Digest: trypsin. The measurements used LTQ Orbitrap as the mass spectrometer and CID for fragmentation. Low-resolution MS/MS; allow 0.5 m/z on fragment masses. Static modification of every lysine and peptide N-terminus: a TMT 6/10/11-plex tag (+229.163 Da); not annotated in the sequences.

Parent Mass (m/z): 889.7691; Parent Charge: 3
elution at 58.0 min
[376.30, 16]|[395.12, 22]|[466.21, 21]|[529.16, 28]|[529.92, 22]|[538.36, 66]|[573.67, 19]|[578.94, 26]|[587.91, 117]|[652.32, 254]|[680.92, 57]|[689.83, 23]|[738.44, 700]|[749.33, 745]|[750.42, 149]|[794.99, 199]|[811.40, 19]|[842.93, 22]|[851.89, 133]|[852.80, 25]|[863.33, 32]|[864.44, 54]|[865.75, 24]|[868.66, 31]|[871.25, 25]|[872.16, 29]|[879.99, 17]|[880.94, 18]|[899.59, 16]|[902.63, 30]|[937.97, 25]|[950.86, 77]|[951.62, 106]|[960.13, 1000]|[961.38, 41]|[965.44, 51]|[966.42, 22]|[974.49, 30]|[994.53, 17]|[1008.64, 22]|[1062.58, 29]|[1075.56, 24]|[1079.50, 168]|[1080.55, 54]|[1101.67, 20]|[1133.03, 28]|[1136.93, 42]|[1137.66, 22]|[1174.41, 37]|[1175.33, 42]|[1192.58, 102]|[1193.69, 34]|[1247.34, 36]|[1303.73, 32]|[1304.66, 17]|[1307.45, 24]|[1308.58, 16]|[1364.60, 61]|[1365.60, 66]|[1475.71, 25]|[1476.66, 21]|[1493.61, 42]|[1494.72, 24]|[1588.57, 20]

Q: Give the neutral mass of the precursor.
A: The value is 2666.285 Da, the product of (m/z − 1.00728) and 3.

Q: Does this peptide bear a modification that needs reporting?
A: No, there is none to report.

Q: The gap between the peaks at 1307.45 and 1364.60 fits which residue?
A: Here the gap is 57.15, a match for glycine (G) with its residue mass of 57.02.

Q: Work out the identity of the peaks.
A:
395.12  y3
466.21  y4
538.36  b7²⁺
587.91  b8²⁺ or y10-H2O²⁺
652.32  y5
680.92  b10²⁺
738.44  b11²⁺
749.33  y6
750.42  y6+i
794.99  b12²⁺
842.93  b13-H2O²⁺
851.89  b13²⁺
864.44  y7
902.63  b14²⁺
960.13  b15²⁺
965.44  y8
966.42  y8+i
974.49  b6
1008.64  b16²⁺
1075.56  b7
1079.50  y9
1080.55  y9+i
1192.58  y10
1193.69  y10+i
1247.34  b20²⁺
1303.73  b9
1304.66  b9+i
1307.45  y11
1308.58  y11+i
1364.60  y12
1475.71  b11
1493.61  y13
1494.72  y13+i

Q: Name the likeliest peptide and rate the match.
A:
  REVSSWTVEGDINTDPWAGYR 0.99

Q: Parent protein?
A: Methionine aminopeptidase 1 (METAP1, P53582), residues 62 to 82.